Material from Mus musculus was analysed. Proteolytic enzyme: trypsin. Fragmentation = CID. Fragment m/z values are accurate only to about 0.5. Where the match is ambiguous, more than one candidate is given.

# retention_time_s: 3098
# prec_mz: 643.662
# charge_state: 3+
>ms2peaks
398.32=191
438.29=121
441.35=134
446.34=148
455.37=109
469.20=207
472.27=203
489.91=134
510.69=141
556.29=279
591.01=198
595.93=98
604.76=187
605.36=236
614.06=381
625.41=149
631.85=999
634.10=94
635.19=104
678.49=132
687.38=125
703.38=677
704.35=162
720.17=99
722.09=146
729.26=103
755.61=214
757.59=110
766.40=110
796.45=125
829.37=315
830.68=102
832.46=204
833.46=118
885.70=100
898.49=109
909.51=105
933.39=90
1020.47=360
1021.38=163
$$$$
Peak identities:
* 398.32 = y3
* 469.20 = y4
* 556.29 = y5
* 703.38 = y6
* 832.46 = y7
* 933.39 = y8
* 1020.47 = y9
* 510.69 = y9++
* 472.27 = b6
* 796.45 = b9
* 909.51 = b10
* 455.37 = b10++
* 614.06 = b13++
* 687.38 = b14++
* 766.40 = b16++
* 446.34 = b10-H2O++
* 489.91 = b11-H2O++
* 678.49 = b14-H2O++
* 757.59 = b16-H2O++
* 704.35 = y6 M+1
* 833.46 = y7 M+1
* 1021.38 = y9 M+1
Interpretation: GKGAGTPNLISTEFSAELH, probability 0.99
Modified residues: none; Molecular formula: C84H133N23O29; Monoisotopic mass: 1927.9640 Da; Matched intensity: 55%; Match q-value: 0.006; Organism: Mus musculus; Stretches of unproven order: G1-T6, P7-L9, E17-H19